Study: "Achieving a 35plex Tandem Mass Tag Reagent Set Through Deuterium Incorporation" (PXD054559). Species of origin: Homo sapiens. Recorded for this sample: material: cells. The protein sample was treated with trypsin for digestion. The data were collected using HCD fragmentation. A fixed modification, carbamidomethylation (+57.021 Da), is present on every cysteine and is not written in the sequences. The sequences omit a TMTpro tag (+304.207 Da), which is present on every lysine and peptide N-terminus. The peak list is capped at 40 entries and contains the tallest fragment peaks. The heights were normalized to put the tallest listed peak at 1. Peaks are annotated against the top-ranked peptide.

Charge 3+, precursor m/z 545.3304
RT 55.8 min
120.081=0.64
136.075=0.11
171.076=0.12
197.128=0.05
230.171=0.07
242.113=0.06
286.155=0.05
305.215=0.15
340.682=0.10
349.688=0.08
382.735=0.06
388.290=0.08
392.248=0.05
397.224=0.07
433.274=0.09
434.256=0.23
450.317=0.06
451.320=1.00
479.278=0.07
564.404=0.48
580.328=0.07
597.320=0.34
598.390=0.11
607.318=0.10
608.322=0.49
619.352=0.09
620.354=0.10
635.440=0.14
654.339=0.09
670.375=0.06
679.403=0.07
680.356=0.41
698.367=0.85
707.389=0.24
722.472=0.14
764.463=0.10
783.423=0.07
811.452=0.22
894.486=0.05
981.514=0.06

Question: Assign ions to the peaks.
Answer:
451.320 y1
564.404 y2
635.440 y3
722.472 y4
434.256 b1
597.320 b2
698.367 b3
811.452 b4
680.356 b3-H2O
894.486 b5-H2O
981.514 b6-H2O
670.375 a3
136.075 immonium Y
305.215 cleaved tag

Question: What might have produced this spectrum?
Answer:
  EYTLTSALK, 90%

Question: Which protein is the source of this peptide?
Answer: Nuclear protein AMMECR1 (AMMECR1, Q9Y4X0), residues 190 to 198; the same sequence is also encoded elsewhere (other genes: 1).